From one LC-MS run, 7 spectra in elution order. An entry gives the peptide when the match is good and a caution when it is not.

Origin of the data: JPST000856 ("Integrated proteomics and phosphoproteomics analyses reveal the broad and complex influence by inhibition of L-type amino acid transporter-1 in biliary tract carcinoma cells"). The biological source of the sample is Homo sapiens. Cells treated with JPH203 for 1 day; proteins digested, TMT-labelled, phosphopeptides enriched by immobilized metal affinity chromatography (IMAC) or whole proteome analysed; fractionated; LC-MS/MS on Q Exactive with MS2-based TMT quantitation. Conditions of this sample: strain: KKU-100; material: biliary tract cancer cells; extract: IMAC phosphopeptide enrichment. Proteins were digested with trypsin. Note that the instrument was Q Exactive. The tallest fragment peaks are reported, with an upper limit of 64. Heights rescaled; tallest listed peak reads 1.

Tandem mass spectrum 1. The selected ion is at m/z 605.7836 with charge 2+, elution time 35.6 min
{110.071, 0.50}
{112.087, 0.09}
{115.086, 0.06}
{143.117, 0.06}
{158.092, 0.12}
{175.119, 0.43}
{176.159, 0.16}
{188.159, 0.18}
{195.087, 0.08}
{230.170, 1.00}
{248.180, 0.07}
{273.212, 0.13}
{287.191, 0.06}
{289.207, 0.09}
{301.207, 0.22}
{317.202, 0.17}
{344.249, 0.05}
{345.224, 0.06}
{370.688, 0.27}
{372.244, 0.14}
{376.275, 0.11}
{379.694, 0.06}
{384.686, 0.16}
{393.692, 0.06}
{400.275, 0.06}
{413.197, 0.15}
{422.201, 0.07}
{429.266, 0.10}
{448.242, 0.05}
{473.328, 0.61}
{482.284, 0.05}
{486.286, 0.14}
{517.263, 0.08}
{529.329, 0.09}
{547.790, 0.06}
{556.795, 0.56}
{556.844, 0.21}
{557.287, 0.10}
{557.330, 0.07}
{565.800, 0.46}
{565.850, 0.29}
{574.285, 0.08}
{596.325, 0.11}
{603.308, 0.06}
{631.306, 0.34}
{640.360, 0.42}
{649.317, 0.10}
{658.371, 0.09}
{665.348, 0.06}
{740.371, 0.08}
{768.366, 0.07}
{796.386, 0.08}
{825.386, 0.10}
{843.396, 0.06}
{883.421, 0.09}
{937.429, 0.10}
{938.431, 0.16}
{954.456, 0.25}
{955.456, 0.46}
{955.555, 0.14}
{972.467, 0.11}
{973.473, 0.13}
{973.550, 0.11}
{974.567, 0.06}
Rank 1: (tmt)-SMS(ph)GGHGLR
How sure: 0.99
Elemental formula: C43[13C]4H81N15[15N]O17PS; Monoisotopic mass: 1209.5528 Da; Precursor error: -0.2 ppm; Protein: Tuberin (TSC2, P49815); Residues the ladder does not order: G7-L8
Peaks accounted for:
175.119,y1+
345.224,y3+
482.284,y4+
596.325,y6+
317.202,b1+
448.242,b2+
158.092,y1-NH3+
665.348,y7-H3PO4+
796.386,y8-H3PO4+
517.263,b3-H3PO4+
574.285,b4-H3PO4+
631.306,b5-H3PO4+
768.366,b6-H3PO4+
384.686,b6-H3PO4++
825.386,b7-H3PO4+
413.197,b7-H3PO4++
289.207,a1+
556.795,p-H3PO4++
110.071,imm(H)
112.087,imm(R-NH3)
230.170,intact tag

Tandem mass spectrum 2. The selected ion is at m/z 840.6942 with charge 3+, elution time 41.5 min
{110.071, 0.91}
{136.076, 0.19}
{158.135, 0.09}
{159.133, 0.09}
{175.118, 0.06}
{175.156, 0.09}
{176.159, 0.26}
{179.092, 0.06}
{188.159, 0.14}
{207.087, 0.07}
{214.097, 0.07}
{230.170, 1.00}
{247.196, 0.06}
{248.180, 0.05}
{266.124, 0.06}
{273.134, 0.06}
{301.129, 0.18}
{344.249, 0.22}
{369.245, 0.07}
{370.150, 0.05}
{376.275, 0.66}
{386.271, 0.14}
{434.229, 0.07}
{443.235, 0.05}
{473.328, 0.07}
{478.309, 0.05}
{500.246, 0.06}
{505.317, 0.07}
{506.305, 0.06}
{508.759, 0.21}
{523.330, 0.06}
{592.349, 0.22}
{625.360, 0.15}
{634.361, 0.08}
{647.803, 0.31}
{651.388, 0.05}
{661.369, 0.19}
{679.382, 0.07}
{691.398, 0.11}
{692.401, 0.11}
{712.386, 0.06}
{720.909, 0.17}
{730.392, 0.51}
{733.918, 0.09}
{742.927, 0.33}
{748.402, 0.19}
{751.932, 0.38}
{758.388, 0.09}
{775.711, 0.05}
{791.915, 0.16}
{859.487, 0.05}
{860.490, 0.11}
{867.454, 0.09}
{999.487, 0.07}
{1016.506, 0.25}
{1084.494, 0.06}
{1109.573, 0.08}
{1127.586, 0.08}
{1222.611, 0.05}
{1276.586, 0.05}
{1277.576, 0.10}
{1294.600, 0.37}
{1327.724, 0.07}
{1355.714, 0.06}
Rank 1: (tmt)-RHQYSDYDY(ph)HS(ph)SSEK(tmt)
How sure: 0.65
Could also be: (tmt)-RHQYSDYDY(ph)HSS(ph)SEK(tmt) (prob. 0.35)
The fragments leave the site open.
Protein: Tight junction protein 2 (TJP2, Q9UDY2)
Peaks accounted for, assuming the first:
376.275,y1+
505.317,y2+
592.349,y3+
679.382,y4+
386.271,b1+
523.330,b2+
651.388,b3+
1016.506,b6+
508.759,b6++
1294.600,b8+
647.803,b8++
661.369,y4-H2O+
748.402,y5-H3PO4+
443.235,y6-H3PO4++
506.305,b2-NH3+
634.361,b3-NH3+
999.487,b6-NH3+
500.246,b6-NH3++
1276.586,b8-H2O+
1277.576,b8-NH3+
266.124,int. HQ
110.071,imm(H)
136.076,imm(Y)
230.170,intact tag

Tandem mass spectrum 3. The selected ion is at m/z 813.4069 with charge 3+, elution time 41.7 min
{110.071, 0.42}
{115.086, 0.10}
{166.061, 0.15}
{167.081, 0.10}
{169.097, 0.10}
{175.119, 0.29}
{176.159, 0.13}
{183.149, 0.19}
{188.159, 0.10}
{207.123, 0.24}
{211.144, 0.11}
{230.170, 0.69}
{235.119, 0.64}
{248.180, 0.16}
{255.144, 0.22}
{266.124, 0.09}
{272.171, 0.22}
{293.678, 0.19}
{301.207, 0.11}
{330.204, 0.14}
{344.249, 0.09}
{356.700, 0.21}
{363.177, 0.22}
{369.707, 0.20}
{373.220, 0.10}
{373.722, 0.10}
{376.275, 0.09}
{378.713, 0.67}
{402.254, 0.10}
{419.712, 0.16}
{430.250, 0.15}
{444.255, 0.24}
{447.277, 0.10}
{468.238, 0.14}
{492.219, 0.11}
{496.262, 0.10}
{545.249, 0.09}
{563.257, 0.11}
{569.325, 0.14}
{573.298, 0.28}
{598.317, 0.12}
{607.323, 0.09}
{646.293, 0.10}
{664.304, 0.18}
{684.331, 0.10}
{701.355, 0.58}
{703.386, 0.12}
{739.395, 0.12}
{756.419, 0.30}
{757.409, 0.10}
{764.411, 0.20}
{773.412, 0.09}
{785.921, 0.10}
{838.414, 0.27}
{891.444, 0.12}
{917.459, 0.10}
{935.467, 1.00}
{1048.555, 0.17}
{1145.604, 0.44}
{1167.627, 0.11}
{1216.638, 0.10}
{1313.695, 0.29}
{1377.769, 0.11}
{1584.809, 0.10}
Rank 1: (tmt)-AERTS(ph)PSSPAPLPHQEATPR
How sure: 0.95
Could also be: (tmt)-AERT(ph)SPSSPAPLPHQEATPR (prob. 0.05)
The fragments leave the site open.
Elemental formula: C98[13C]4H166N30[15N]O36P; Monoisotopic mass: 2437.1954 Da; Precursor error: +1.4 ppm; Protein: Anion exchange protein 2 (SLC4A2, P04920); Residues the ladder does not order: T4-S5, P6-S8
Peaks accounted for, assuming the first:
175.119,y1+
272.171,y2+
373.220,y3+
444.255,y4+
573.298,y5+
701.355,y6+
838.414,y7+
419.712,y7++
935.467,y8+
468.238,y8++
1048.555,y9+
1145.604,y10+
1216.638,y11+
1313.695,y12+
1584.809,y15+
301.207,b1+
430.250,b2+
293.678,b3++
563.257,b8++
255.144,y2-NH3+
684.331,y6-NH3+
917.459,y8-H2O+
569.325,b3-NH3+
756.419,b5-H3PO4+
378.713,b5-H3PO4++
598.317,b10-H3PO4++
703.386,b12-H3PO4++
402.254,a2+
169.097,int. PA
183.149,int. PL-CO
207.123,int. PH-CO
211.144,int. PL
235.119,int. PH
266.124,int. HQ
363.177,int. PHQ
492.219,int. PHQE
664.304,int. PHQEAT
110.071,imm(H)
230.170,intact tag

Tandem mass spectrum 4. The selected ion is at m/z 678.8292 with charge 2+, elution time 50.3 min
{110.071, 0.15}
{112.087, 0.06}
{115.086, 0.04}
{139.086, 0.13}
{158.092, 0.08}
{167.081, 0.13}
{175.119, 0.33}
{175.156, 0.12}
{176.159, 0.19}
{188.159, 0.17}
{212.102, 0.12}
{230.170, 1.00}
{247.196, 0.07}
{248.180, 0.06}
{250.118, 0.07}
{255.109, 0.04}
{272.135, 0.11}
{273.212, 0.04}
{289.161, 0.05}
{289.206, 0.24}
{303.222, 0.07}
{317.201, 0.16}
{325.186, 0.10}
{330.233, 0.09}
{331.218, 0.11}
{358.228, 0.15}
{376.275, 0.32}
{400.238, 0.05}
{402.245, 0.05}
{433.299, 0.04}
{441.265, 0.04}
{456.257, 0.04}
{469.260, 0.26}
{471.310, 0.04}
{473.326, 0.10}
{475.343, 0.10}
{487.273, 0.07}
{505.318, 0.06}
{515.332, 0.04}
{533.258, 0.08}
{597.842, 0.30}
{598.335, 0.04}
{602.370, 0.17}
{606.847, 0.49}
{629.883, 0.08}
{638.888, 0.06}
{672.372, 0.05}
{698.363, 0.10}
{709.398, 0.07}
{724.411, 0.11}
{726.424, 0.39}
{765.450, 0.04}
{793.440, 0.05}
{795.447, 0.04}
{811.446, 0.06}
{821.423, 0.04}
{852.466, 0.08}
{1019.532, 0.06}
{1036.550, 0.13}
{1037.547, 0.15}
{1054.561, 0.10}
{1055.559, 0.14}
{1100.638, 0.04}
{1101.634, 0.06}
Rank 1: (tmt)-SM(ox)S(ph)PNLLNR
How sure: 0.99
Elemental formula: C50[13C]4H95N15[15N]O20PS; Monoisotopic mass: 1355.6471 Da; Precursor error: -2.4 ppm; Protein: Meiosis regulator and mRNA stability factor 1 (MARF1, Q9Y4F3); Residues the ladder does not order: M2-S3, P4-N5
Peaks accounted for:
175.119,y1+
289.161,y2+
402.245,y3+
515.332,y4+
726.424,y6+
317.201,b1+
158.092,y1-NH3+
272.135,y2-NH3+
709.398,y6-NH3+
795.447,y7-H3PO4+
400.238,b2-CH4SO+
533.258,b3-H3PO4+
289.206,a1+
325.186,int. PNL
112.087,imm(R-NH3)
230.170,intact tag

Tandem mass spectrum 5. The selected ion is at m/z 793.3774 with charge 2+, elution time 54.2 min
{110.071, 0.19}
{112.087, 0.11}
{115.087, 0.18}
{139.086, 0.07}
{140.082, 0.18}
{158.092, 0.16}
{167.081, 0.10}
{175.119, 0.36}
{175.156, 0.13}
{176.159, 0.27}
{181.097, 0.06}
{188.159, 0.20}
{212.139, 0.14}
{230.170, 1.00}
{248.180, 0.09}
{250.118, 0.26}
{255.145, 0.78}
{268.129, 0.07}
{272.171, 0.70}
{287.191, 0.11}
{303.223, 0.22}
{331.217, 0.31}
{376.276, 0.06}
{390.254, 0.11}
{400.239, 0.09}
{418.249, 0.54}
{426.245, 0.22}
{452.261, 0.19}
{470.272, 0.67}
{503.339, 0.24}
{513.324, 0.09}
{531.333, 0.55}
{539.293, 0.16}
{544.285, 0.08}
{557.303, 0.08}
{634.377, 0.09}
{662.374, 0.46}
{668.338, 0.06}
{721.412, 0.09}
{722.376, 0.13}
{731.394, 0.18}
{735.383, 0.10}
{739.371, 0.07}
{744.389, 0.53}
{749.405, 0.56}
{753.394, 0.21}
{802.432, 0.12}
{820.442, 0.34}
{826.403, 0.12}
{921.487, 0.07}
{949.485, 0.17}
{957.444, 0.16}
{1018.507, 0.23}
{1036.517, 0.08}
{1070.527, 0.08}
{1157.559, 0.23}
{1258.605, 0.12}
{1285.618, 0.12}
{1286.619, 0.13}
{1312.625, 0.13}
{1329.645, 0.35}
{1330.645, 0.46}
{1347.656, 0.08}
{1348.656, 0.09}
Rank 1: (tmt)-TSLMSAES(ph)PTPR
How sure: 0.55
Could also be: (tmt)-TSLMSAESPT(ph)PR (prob. 0.40)
The fragments leave the site open.
Protein: Presenilin-2 (PSEN2, P49810)
Peaks accounted for, assuming the first:
175.119,y1+
272.171,y2+
470.272,y4+
331.217,b1+
418.249,b2+
531.333,b3+
662.374,b4+
749.405,b5+
820.442,b6+
949.485,b7+
158.092,y1-NH3+
255.145,y2-NH3+
452.261,y4-H2O+
539.293,y5-H3PO4+
668.338,y6-H3PO4+
739.371,y7-H3PO4+
826.403,y8-H3PO4+
957.444,y9-H3PO4+
1070.527,y10-H3PO4+
1157.559,y11-H3PO4+
400.239,b2-H2O+
513.324,b3-H2O+
731.394,b5-H2O+
802.432,b6-H2O+
1018.507,b8-H3PO4+
303.223,a1+
390.254,a2+
503.339,a3+
634.377,a4+
721.412,a5+
921.487,a7+
744.389,p-H3PO4++
112.087,imm(R-NH3)
230.170,intact tag

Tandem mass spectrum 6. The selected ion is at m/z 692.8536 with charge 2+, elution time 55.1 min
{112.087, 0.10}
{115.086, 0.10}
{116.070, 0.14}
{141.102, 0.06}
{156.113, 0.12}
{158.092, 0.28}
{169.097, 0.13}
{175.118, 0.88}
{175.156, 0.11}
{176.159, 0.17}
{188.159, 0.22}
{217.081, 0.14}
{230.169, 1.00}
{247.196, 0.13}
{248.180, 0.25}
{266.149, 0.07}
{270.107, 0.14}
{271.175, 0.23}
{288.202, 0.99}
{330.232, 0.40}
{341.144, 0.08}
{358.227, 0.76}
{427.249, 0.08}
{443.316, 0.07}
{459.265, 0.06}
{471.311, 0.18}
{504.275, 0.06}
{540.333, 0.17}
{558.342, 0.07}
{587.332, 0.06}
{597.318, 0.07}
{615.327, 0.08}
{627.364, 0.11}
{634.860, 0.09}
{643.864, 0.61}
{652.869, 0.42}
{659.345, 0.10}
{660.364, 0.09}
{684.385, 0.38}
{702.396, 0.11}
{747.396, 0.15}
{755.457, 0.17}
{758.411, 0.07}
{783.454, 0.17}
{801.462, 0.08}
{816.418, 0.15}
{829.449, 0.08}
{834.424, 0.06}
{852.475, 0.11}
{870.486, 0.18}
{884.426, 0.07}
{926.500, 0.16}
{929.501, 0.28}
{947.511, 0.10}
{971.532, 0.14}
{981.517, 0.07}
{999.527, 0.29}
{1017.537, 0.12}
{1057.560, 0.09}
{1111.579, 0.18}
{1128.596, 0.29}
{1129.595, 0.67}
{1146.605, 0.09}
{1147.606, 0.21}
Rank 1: (tmt)-QLS(ph)SGVSEIR
How sure: 0.80
Could also be: (tmt)-QLSS(ph)GVSEIR (prob. 0.15)
The fragments leave the site open.
Protein: Heat shock protein beta-1 (HSPB1, P04792)
Peaks accounted for, assuming the first:
175.118,y1+
288.202,y2+
504.275,y4+
660.364,y6+
747.396,y7+
358.227,b1+
471.311,b2+
158.092,y1-NH3+
271.175,y2-NH3+
816.418,y8-H3PO4+
929.501,y9-H3PO4+
540.333,b3-H3PO4+
627.364,b4-H3PO4+
684.385,b5-H3PO4+
783.454,b6-H3PO4+
870.486,b7-H3PO4+
999.527,b8-H3PO4+
330.232,a1+
443.316,a2+
643.864,p-H3PO4++
217.081,int. SE
112.087,imm(R-NH3)
230.169,intact tag

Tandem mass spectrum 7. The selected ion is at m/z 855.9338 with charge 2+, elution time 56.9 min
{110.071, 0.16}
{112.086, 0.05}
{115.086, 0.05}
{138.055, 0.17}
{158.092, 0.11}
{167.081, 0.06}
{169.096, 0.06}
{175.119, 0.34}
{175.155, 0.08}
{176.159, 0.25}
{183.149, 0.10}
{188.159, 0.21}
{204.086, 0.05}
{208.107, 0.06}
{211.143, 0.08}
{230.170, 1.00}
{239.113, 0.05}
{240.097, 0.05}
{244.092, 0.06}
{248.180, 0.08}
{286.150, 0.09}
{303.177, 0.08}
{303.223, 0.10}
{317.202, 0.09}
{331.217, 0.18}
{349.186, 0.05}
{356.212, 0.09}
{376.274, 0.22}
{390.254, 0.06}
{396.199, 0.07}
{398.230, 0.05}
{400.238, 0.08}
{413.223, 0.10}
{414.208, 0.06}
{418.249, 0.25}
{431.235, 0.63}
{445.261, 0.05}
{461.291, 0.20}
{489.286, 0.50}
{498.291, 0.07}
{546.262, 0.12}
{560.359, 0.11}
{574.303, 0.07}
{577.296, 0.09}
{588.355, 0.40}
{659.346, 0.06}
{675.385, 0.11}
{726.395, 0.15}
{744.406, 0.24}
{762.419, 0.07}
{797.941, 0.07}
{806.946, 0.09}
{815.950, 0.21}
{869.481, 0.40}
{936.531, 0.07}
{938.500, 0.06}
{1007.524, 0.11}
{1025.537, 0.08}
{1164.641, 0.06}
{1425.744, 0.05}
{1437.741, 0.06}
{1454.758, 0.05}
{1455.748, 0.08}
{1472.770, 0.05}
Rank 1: (tmt)-TSAVSS(ph)PLLDQQR
How sure: 0.99
Elemental formula: C66[13C]4H121N19[15N]O27P; Monoisotopic mass: 1709.8552 Da; Precursor error: -1.3 ppm; Protein: Zinc finger CCCH domain-containing protein 13 (ZC3H13, Q5T200); Residues the ladder does not order: P7-L8
Peaks accounted for:
175.119,y1+
303.177,y2+
431.235,y3+
546.262,y4+
659.346,y5+
869.481,y7+
331.217,b1+
418.249,b2+
489.286,b3+
588.355,b4+
675.385,b5+
158.092,y1-NH3+
286.150,y2-NH3+
413.223,y3-H2O+
414.208,y3-NH3+
938.500,y8-H3PO4+
1025.537,y9-H3PO4+
400.238,b2-H2O+
744.406,b6-H3PO4+
303.223,a1+
390.254,a2+
461.291,a3+
560.359,a4+
806.946,p-H3PO4++
183.149,int. PL-CO
211.143,int. PL
244.092,int. DQ
112.086,imm(R-NH3)
230.170,intact tag